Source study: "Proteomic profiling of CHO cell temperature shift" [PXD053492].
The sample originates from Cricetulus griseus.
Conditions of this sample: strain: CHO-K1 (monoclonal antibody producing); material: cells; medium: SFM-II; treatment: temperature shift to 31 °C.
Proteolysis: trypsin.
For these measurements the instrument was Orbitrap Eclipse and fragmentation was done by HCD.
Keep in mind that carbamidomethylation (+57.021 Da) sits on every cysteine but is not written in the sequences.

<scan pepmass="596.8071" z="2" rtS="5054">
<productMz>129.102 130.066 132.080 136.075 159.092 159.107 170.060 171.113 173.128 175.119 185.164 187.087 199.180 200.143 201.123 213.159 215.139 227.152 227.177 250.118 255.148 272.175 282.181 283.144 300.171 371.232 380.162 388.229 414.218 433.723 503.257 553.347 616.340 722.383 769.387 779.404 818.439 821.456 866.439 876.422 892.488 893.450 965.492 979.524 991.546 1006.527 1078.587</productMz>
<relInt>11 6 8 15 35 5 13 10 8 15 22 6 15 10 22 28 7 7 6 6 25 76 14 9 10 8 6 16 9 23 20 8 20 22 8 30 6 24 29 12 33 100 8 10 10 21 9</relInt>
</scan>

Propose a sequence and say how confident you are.
1) WINYLDVNR (99%)

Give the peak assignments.
- 136.08: immonium Y
- 159.09: immonium W
- 175.12: y1
- 272.18: a2
- 300.17: b2
- 388.23: y3
- 503.26: y4
- 616.34: y5
- 779.40: y6
- 876.42: y7-NH3
- 893.45: y7
- 1006.53: y8
Probable co-eluting peptide: LSVAVTEAFVR (2+), giving b2 201.12, y6 722.38, y7 821.46, y8 892.49, y10 1078.59